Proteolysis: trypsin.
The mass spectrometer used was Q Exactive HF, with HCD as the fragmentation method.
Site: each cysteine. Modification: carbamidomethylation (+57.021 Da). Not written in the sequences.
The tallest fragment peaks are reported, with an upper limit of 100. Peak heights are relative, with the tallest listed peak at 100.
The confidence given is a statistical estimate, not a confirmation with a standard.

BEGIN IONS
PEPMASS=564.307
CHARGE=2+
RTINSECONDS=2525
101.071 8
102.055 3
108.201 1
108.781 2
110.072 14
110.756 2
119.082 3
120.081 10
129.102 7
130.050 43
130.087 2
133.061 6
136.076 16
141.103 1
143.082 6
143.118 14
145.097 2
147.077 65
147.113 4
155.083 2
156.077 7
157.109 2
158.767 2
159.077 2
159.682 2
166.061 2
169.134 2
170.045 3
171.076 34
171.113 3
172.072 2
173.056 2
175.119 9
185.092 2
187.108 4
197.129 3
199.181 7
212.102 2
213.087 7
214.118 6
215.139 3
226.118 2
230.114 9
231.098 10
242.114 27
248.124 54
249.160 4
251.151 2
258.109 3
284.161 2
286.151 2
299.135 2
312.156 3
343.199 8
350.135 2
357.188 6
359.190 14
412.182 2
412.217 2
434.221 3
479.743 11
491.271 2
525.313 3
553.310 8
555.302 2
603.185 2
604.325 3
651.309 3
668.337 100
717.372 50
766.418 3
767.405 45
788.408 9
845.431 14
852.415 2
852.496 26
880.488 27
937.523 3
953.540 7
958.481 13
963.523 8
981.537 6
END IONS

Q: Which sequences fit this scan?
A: REAPVDVLTQ
Confidence: 0.99

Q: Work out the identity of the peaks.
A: 101.071 -> imm. Q, 102.055 -> imm. E, 130.050 -> y1-17, 147.077 -> y1, 169.134 -> int PV-28, 197.129 -> int PV, 215.139 -> int LT, 230.114 -> y2-18, 231.098 -> y2-17, 248.124 -> y2, 286.151 -> b2, 312.156 -> int PVD, 343.199 -> y3-18, 357.188 -> b3, 491.271 -> b9^2, 525.313 -> a5, 553.310 -> b5, 555.302 -> precursor-18^2, 651.309 -> b6-17, 668.337 -> b6, 767.405 -> b7, 852.496 -> a8, 880.488 -> b8, 953.540 -> a9, 963.523 -> b9-18, 981.537 -> b9

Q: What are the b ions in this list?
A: b2, b3, b5, b6, b7, b8 and b9.

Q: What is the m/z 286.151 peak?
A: The peak at m/z 286.151 belongs to b2, i.e. the first 2 residues (RE), charge 1+.

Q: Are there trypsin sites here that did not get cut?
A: The count is 1, after R1.

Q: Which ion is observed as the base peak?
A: Ion: b6. m/z: 668.337. Corresponds to the first 6 residues (REAPVD), charge 1+.